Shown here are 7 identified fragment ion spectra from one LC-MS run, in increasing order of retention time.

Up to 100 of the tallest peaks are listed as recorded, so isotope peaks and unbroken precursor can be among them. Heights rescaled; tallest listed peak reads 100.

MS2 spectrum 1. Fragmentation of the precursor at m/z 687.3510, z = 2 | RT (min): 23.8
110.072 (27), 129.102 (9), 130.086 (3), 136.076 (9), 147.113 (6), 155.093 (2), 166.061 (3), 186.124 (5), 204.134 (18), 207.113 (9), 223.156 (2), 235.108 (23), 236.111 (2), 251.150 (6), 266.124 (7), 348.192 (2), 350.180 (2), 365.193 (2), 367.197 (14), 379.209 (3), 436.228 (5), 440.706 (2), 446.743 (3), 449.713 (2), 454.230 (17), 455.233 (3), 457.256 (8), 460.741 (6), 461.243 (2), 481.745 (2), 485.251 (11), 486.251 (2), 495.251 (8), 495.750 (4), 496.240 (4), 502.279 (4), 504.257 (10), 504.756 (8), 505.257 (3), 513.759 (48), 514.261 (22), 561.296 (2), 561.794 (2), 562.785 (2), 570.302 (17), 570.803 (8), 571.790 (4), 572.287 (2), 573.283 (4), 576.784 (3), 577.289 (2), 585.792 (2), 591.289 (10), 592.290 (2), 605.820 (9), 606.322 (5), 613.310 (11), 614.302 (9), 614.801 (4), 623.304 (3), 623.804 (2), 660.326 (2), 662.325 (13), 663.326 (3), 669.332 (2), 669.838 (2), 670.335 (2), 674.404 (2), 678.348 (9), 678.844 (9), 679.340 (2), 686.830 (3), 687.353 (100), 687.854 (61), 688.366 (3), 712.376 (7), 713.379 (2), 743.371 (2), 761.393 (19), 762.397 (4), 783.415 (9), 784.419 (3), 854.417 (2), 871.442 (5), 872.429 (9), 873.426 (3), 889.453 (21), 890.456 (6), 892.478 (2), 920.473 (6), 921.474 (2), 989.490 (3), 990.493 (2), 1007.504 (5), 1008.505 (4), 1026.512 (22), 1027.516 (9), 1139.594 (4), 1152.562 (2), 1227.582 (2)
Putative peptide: YAIHQVAHSYGK 0.99
Elemental formula: C63H92N18O17
Monoisotopic mass: 1372.6888 Da
Precursor error: -1.0 ppm
Matched intensity: 93%
Marked peaks:
687.353 → p^2+
687.854 → p^2+ M+1
513.759 → y9^2+
110.072 → Imm-H
235.108 → b2
1026.512 → y9
514.261 → y9^2+ M+1
889.453 → y8
761.393 → y7
204.134 → y2
454.230 → y4
570.302 → y10^2+
367.197 → y3
662.325 → y6
485.251 → b4
613.310 → b5
591.289 → y5
504.257 → b9^2+
605.820 → y11^2+
1027.516 → y9 M+1
207.113 → a2
678.348 → p-H2O^2+
678.844 → p-H2O^2+ M+1
614.302 → b11^2+
783.415 → b7
872.429 → y8-NH3
136.076 → Imm-Y
129.102 → y1-H2O
457.256 → a4
495.251 → b9-H2O^2+
570.803 → y10^2+ M+1
504.756 → b9^2+ M+1
712.376 → b6
266.124 → int. HQ
890.456 → y8 M+1
147.113 → y1
460.741 → b8^2+
251.150 → int. IH
920.473 → b8
186.124 → y2-H2O
1007.504 → b9
606.322 → y11^2+ M+1
436.228 → y8-H2O^2+
871.442 → y8-H2O
762.397 → y7 M+1
495.750 → b9-H2O^2+ M+1
573.283 → y5-H2O
1139.594 → y10
1008.505 → b9 M+1
614.801 → b11^2+ M+1
455.233 → y4 M+1
576.784 → b10-H2O^2+
784.419 → b7 M+1
663.326 → y6 M+1
130.086 → y1-NH3
873.426 → y8-NH3 M+1
379.209 → int. IHQ
505.257 → b9^2+ M+2
989.490 → b9-H2O
892.478 → a8
679.340 → p-H2O^2+ M+2
348.192 → b3
223.156 → int. IH-CO
921.474 → b8 M+1
561.794 → y10-H2O^2+ M+1
592.290 → y5 M+1
577.289 → b10-H2O^2+ M+1
1152.562 → b10-H2O
585.792 → b10^2+
236.111 → b2 M+1
461.243 → b8^2+ M+1
365.193 → int. HQV
713.379 → b6 M+1
1227.582 → b11
486.251 → b4 M+1
990.493 → b9-H2O M+1
561.296 → y10-H2O^2+

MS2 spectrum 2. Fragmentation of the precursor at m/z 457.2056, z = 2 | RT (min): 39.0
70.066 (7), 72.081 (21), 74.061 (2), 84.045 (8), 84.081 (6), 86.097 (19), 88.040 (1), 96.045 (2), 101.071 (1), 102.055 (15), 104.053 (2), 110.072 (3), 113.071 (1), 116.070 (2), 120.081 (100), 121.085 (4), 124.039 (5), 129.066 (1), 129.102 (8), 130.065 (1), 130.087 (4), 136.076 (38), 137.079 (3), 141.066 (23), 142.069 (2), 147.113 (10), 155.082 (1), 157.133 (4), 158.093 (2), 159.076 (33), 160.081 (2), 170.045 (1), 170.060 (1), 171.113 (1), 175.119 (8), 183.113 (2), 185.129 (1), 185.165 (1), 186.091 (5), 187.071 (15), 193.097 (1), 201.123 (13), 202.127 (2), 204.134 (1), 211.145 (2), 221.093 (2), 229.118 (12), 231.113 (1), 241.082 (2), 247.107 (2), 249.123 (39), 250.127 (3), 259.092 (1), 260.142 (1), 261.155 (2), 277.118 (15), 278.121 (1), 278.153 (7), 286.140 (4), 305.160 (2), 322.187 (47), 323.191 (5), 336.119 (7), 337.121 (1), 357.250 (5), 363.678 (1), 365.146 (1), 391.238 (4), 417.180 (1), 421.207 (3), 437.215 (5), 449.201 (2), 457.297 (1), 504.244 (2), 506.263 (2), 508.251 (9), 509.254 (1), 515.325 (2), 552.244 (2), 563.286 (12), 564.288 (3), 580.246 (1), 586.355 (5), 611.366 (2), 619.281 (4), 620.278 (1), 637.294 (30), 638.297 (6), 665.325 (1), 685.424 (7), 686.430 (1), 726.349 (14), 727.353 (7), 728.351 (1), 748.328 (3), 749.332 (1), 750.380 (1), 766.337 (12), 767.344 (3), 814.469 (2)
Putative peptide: FEEADFR 0.99
Elemental formula: C41H56N10O14
Monoisotopic mass: 912.3977 Da
Precursor error: -1.2 ppm
Matched intensity: 53%
Marked peaks:
120.081 → Imm-F
322.187 → y2
249.123 → a2
159.076 → int. AD-CO
637.294 → y5
277.118 → b2
187.071 → int. AD
102.055 → Imm-E
766.337 → y6
508.251 → y4
84.045 → Imm-E-H2O
175.119 → y1
638.297 → y5 M+1
323.191 → y2 M+1
437.215 → y3
619.281 → y5-H2O
121.085 → Imm-F M+1
748.328 → y6-H2O
250.127 → a2 M+1
767.344 → y6 M+1
305.160 → y2-NH3
160.081 → int. AD-CO M+1
241.082 → int. EE-H2O
158.093 → y1-NH3
278.121 → b2 M+1
259.092 → int. EE
749.332 → y6-H2O M+1
509.254 → y4 M+1
88.040 → Imm-D

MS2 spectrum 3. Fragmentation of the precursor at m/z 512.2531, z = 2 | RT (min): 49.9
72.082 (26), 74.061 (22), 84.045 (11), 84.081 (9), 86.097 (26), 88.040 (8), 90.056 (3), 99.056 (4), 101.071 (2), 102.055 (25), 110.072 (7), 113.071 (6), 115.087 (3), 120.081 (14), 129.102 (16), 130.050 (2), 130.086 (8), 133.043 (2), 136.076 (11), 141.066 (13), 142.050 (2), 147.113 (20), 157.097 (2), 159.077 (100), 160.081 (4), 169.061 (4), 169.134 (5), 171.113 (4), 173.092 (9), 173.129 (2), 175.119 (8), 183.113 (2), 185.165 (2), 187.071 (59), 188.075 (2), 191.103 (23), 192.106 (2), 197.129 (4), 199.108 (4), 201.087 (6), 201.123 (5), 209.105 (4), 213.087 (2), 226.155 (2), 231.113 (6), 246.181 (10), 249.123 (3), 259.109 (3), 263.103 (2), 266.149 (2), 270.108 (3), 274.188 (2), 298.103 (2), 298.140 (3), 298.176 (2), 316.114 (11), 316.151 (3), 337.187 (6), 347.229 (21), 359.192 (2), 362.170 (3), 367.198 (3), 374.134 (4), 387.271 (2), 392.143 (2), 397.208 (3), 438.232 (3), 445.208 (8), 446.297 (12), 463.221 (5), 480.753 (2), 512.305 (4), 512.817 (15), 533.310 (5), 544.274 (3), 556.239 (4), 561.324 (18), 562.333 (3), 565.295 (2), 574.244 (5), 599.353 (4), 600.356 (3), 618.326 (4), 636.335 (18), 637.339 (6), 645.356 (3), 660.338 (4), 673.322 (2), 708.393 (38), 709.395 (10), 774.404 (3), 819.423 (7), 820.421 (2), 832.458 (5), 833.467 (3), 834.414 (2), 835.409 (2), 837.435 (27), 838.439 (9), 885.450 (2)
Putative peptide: DAEFDVTVK 0.99
Elemental formula: C45H70N10O17
Monoisotopic mass: 1022.4920 Da
Precursor error: -0.4 ppm
Matched intensity: 65%
Marked peaks:
159.077 → a2
187.071 → b2
708.393 → y6
837.435 → y7
72.082 → Imm-V
102.055 → Imm-E
74.061 → Imm-T
347.229 → y3
147.113 → y1
561.324 → y5
129.102 → y1-H2O
120.081 → Imm-F
446.297 → y4
84.045 → Imm-E-H2O
316.114 → b3
246.181 → y2
709.395 → y6 M+1
173.092 → int. AE-CO
838.439 → y7 M+1
84.081 → Imm-K-NH3
88.040 → a1
130.086 → y1-NH3
819.423 → y7-H2O
201.087 → int. AE
201.123 → int. VT
463.221 → int. FDVT
374.134 → int. EFD-H2O
169.061 → b2-H2O
160.081 → a2 M+1
562.333 → y5 M+1
362.170 → int. FDV
298.140 → int. DVT-H2O
316.151 → int. DVT
188.075 → b2 M+1
173.129 → int. VT-CO
392.143 → int. EFD
183.113 → int. VT-H2O
298.103 → b3-H2O
263.103 → int. FD
820.421 → y7-H2O M+1

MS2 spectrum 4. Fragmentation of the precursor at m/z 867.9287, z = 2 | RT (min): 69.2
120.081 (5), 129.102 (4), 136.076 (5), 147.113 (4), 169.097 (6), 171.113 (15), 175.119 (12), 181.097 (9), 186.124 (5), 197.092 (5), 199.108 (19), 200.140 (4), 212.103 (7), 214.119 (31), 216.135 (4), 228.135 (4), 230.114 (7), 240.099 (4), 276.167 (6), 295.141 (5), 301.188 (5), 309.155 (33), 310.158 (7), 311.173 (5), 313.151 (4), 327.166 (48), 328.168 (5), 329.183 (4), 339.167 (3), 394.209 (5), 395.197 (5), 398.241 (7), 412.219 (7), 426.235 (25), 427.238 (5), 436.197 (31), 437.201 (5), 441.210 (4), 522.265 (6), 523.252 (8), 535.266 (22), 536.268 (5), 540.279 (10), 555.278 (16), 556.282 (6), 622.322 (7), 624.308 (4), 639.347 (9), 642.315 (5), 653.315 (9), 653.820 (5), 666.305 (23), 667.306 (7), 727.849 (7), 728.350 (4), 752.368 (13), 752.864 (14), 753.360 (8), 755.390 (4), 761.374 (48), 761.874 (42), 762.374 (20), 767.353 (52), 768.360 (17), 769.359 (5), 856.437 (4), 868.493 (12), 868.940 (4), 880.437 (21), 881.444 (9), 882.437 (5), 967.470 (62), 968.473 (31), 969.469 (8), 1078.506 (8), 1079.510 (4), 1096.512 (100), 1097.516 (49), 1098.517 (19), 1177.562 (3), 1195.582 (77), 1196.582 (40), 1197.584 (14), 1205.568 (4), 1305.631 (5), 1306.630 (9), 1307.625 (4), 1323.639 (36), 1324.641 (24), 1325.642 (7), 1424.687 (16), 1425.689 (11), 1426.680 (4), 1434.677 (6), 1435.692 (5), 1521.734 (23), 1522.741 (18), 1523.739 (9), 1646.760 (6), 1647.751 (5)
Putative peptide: VNPTQVESLTMVC(+57.02)TR 0.99
Elemental formula: C71H123N21O25S2
Monoisotopic mass: 1733.8440 Da
Precursor error: -0.7 ppm
Matched intensity: 90%
Marked peaks:
1096.512 → y9
1195.582 → y10
967.470 → y8
767.353 → y6
1097.516 → y9 M+1
327.166 → int. PTQ
761.374 → y13^2+
761.874 → y13^2+ M+1
1196.582 → y10 M+1
1323.639 → y11
309.155 → int. PTQ-H2O
968.473 → y8 M+1
214.119 → b2
436.197 → y3
426.235 → int. PTQV
1324.641 → y11 M+1
1521.734 → y13
666.305 → y5
535.266 → y4
880.437 → y7
762.374 → y13^2+ M+2
1098.517 → y9 M+2
199.108 → int. PT
1522.741 → y13 M+1
768.360 → y6 M+1
1424.687 → y12
555.278 → int. PTQVE
171.113 → int. PT-CO
752.864 → y13-NH3^2+
1197.584 → y10 M+2
752.368 → y13-H2O^2+
175.119 → y1
1425.689 → y12 M+1
540.279 → b5
881.444 → y7 M+1
181.097 → int. PT-H2O
639.347 → b6
1523.739 → y13 M+2
653.315 → y11-H2O^2+
969.469 → y8 M+2
523.252 → b5-NH3
753.360 → y13-NH3^2+ M+1
1078.506 → y9-H2O
1325.642 → y11 M+2
667.306 → y5 M+1
230.114 → int. TQ
212.103 → int. NP
412.219 → b4
310.158 → int. PTQ-H2O M+1
622.322 → b6-NH3
276.167 → y2
522.265 → b5-H2O
556.282 → int. PTQVE M+1
328.168 → int. PTQ M+1
394.209 → b4-H2O
197.092 → b2-NH3
437.201 → y3 M+1
395.197 → b4-NH3
1305.631 → y11-H2O
536.268 → y4 M+1
186.124 → a2
769.359 → y6 M+2
295.141 → int. NPT-H2O
653.820 → y11-H2O^2+ M+1
311.173 → b3
427.238 → int. PTQV M+1
441.210 → int. NPTQ
228.135 → int. QV
313.151 → int. NPT
1079.510 → y9-H2O M+1
200.140 → int. QV-CO
329.183 → int. TQV
1177.562 → y10-H2O

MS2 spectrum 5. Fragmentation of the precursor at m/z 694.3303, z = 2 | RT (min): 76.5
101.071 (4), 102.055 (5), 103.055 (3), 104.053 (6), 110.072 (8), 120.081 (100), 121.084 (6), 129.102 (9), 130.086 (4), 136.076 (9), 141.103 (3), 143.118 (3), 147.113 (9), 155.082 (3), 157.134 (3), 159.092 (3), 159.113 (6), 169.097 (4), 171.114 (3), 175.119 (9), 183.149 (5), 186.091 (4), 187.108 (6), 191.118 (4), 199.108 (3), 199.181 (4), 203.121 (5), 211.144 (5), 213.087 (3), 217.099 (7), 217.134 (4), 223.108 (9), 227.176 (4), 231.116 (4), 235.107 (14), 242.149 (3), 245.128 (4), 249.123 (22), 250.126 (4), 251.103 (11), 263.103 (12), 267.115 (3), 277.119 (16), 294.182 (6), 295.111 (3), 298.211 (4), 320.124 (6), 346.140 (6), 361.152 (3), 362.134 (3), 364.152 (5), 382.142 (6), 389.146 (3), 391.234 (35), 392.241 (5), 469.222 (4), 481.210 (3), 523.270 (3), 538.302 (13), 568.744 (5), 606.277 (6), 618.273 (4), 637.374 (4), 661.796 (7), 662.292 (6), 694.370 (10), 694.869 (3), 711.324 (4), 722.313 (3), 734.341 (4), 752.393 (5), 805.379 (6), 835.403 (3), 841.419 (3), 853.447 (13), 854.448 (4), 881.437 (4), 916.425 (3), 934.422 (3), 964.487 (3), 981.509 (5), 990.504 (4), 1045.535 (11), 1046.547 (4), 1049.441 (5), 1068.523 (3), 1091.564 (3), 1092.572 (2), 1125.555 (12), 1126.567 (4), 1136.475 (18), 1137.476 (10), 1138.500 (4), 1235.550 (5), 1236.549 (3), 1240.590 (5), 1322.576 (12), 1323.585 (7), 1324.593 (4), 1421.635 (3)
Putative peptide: FDGSQTDVFPFK 0.99
Elemental formula: C65H90N14O20
Monoisotopic mass: 1386.6456 Da
Precursor error: +0.3 ppm
Matched intensity: 41%
Marked peaks:
120.081 → Imm-F
391.234 → y3
235.107 → a2
853.447 → y7
538.302 → y4
1125.555 → y10
263.103 → b2
147.113 → y1
129.102 → y1-H2O
121.084 → Imm-F M+1
294.182 → y2
320.124 → b3
1240.590 → y11
752.393 → y6
392.241 → y3 M+1
981.509 → y8
1126.567 → y10 M+1
101.071 → Imm-Q
130.086 → y1-NH3
854.448 → y7 M+1
637.374 → y5
964.487 → y8-NH3
389.146 → b4-H2O

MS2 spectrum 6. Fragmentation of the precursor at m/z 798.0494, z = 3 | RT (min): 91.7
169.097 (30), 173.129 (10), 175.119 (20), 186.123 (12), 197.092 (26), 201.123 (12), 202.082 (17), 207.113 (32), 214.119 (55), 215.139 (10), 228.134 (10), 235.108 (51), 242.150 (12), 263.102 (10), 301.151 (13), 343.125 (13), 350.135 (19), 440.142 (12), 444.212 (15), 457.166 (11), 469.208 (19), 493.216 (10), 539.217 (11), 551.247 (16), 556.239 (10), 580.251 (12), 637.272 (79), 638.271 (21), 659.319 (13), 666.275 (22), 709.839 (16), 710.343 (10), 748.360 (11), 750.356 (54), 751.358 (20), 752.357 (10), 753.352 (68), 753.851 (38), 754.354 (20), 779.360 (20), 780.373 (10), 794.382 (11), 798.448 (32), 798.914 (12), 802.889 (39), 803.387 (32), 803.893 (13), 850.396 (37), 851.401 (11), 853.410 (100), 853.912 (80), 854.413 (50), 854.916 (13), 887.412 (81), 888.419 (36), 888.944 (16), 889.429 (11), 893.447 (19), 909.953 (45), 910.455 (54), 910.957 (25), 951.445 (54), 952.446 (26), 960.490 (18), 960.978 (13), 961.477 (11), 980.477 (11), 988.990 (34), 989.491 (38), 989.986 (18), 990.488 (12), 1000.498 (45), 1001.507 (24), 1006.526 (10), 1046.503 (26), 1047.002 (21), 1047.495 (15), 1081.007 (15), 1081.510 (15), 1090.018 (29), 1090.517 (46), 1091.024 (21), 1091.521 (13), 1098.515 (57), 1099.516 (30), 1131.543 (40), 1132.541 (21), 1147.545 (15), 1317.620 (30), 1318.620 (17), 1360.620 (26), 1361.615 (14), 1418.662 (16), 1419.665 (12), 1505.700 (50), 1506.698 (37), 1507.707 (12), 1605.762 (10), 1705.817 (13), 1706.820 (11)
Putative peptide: VNSDGTITVSTWMLHLGSTGC(+57.02)R 0.99
Elemental formula: C100H162N30O34S2
Monoisotopic mass: 2391.1311 Da
Precursor error: -2.0 ppm
Matched intensity: 71%
Marked peaks:
853.410 → y15^2+
887.412 → y8
853.912 → y15^2+ M+1
637.272 → y6
753.352 → y13^2+
214.119 → b2
910.455 → y16^2+ M+1
750.356 → y7
854.413 → y15^2+ M+2
1505.700 → y13
1090.517 → y20^2+ M+1
909.953 → y16^2+
1000.498 → y9
1131.543 → y10
802.889 → y14^2+
989.491 → y18^2+ M+1
753.851 → y13^2+ M+1
1506.698 → y13 M+1
888.419 → y8 M+1
988.990 → y18^2+
803.387 → y14^2+ M+1
1317.620 → y11
1090.018 → y20^2+
197.092 → b2-NH3
1046.503 → y19^2+
910.957 → y16^2+ M+2
1001.507 → y9 M+1
1091.024 → y20^2+ M+2
638.271 → y6 M+1
1047.002 → y19^2+ M+1
1132.541 → y10 M+1
751.358 → y7 M+1
754.354 → y13^2+ M+2
175.119 → y1
989.986 → y18^2+ M+2
1318.620 → y11 M+1
202.082 → int. NS
709.839 → y12^2+
1418.662 → y12
1047.495 → y19^2+ M+2
444.212 → y8^2+
1081.510 → y20-H2O^2+ M+1
1081.007 → y20-H2O^2+
1091.521 → y20^2+ M+3
1705.817 → y15
803.893 → y14^2+ M+2
854.916 → y15^2+ M+3
659.319 → y11^2+
301.151 → b3
201.123 → int. TV
1419.665 → y12 M+1
990.488 → y18^2+ M+3
580.251 → y5
186.123 → a2
1507.707 → y13 M+2
794.382 → y14-NH3^2+
889.429 → y8 M+2
1706.820 → y15 M+1
980.477 → y18-NH3^2+
556.239 → b6-H2O
710.343 → y12^2+ M+1
493.216 → y4
215.139 → int. TI
752.357 → y7 M+2
173.129 → int. TV-CO

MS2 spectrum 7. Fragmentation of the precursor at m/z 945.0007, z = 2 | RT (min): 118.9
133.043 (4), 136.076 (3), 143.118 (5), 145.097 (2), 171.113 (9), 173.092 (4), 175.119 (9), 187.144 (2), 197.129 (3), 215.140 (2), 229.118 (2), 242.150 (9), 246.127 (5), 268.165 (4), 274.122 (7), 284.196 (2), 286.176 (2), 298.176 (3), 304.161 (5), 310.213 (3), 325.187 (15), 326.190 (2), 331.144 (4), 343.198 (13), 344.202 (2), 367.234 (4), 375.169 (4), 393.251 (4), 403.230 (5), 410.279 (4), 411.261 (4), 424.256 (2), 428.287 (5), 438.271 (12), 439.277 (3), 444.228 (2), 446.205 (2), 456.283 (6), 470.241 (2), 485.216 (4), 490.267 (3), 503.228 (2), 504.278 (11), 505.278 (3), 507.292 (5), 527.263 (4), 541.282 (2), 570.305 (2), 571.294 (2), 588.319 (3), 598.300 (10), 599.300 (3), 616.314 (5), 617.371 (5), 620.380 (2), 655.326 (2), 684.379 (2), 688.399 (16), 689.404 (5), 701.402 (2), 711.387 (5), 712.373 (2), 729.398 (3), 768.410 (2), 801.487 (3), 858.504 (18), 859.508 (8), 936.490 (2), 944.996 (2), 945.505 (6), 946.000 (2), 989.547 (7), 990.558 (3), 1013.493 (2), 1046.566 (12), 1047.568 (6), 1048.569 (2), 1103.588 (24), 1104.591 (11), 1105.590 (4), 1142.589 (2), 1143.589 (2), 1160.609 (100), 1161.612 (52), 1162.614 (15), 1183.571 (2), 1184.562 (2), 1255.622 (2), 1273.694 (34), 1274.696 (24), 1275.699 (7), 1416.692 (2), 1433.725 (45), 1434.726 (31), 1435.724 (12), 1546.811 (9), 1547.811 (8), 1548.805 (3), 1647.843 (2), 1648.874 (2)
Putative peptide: GLATLC(+57.02)IGGGMGIALTVER 0.99
Elemental formula: C80H141N23O25S2
Monoisotopic mass: 1887.9910 Da
Precursor error: -2.2 ppm
Matched intensity: 89%
Marked peaks:
1160.609 → y12
1161.612 → y12 M+1
1433.725 → y14
1273.694 → y13
1434.726 → y14 M+1
1103.588 → y11
1274.696 → y13 M+1
858.504 → y8
688.399 → y6
325.187 → b4-H2O
1162.614 → y12 M+2
343.198 → b4
438.271 → b5-H2O
1046.566 → y10
1435.724 → y14 M+2
1104.591 → y11 M+1
504.278 → y4
598.300 → b6-H2O
1546.811 → y15
171.113 → b2
242.150 → b3
175.119 → y1
1547.811 → y15 M+1
859.508 → y8 M+1
989.547 → y9
1275.699 → y13 M+2
274.122 → int. LC(+57.02)
1047.568 → y10 M+1
456.283 → b5
616.314 → b6
403.230 → y3
428.287 → a5
143.118 → a2
246.127 → int. LC(+57.02)-CO
711.387 → b7-H2O
689.404 → y6 M+1
304.161 → y2
375.169 → int. TLC(+57.02)
268.165 → int. LAT-H2O
173.092 → int. AT
331.144 → int. C(+57.02)IG
1105.590 → y11 M+2
133.043 → Imm-C(cam)
1548.805 → y15 M+2
990.558 → y9 M+1
439.277 → b5-H2O M+1
599.300 → b6-H2O M+1
197.129 → int. TL-H2O
801.487 → y7
588.319 → a6
729.398 → b7
505.278 → y4 M+1
1647.843 → y16
344.202 → b4 M+1
444.228 → int. LC(+57.02)IG
446.205 → int. ATLC(+57.02)
215.140 → int. TL
701.402 → a7
187.144 → int. TL-CO
1142.589 → y12-H2O
1416.692 → y14-NH3
768.410 → b8-H2O
286.176 → int. LAT
326.190 → b4-H2O M+1
1143.589 → y12-H2O M+1
1013.493 → b11-H2O
229.118 → int. VE
1048.569 → y10 M+2
145.097 → int. AT-CO
936.490 → p-NH3^2+

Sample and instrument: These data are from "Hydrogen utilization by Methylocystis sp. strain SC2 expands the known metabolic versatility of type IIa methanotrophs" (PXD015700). This sample is of Methylocystis hydrogenophila origin. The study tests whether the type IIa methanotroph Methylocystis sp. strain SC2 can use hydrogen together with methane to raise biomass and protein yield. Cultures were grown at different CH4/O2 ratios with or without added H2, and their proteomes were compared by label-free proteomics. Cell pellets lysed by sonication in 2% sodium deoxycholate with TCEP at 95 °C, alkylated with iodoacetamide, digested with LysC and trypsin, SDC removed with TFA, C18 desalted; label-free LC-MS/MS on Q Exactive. Conditions of this sample: strain: SC2; material: cells. Proteins were proteolysed with trypsin. Data were collected on Q Exactive.